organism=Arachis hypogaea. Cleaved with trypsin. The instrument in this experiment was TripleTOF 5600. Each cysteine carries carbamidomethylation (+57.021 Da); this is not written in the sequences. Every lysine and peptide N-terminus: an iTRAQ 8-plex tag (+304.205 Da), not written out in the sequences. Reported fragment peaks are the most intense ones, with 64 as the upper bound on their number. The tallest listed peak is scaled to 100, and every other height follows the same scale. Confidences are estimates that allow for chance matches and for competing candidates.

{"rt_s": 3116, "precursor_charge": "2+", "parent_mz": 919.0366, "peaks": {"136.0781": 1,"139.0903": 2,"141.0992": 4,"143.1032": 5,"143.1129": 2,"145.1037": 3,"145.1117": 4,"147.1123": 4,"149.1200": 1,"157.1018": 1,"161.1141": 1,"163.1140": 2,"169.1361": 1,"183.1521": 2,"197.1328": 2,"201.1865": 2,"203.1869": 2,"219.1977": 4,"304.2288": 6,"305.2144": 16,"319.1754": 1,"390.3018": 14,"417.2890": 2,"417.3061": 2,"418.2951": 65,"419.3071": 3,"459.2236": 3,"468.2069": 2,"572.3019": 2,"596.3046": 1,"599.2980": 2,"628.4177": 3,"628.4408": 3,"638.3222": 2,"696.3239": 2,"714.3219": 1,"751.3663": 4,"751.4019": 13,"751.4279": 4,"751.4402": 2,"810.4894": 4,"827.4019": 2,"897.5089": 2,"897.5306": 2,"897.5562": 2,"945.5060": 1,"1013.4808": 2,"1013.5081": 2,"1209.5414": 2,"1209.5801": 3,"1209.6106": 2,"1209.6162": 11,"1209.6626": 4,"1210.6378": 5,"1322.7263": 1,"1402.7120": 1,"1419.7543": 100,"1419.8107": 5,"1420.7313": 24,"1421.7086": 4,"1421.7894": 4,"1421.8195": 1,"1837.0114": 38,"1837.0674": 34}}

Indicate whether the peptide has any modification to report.
Negative.

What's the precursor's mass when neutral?
1836.059 Da, from (m/z − 1.00728) × 2.

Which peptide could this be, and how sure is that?
IPIPVFDLYGVGSR
Probability: 99%

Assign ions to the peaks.
136.0781: immonium Y
319.1754: y_3
390.3018: a_1
418.2951: b_1
459.2236: PVFD internal
572.3019: PVFDL internal
596.3046: y_11-H2O²⁺
628.4408: b_3
638.3222: y_6
751.4019: y_7
1013.5081: y_9
1209.6162: y_11
1322.7263: y_12
1402.7120: y_13-NH3
1419.7543: y_13
1419.8107: b_10

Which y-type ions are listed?
y3, y6, y7, y9, y11, y12 and y13.

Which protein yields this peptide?
Nucleoside phosphorylase domain-containing protein (Ahy_A08g038018, A0A445BSI7), residues 140 to 153 (not unique: other genes encoding it, 1).

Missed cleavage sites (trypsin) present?
No missed cleavages.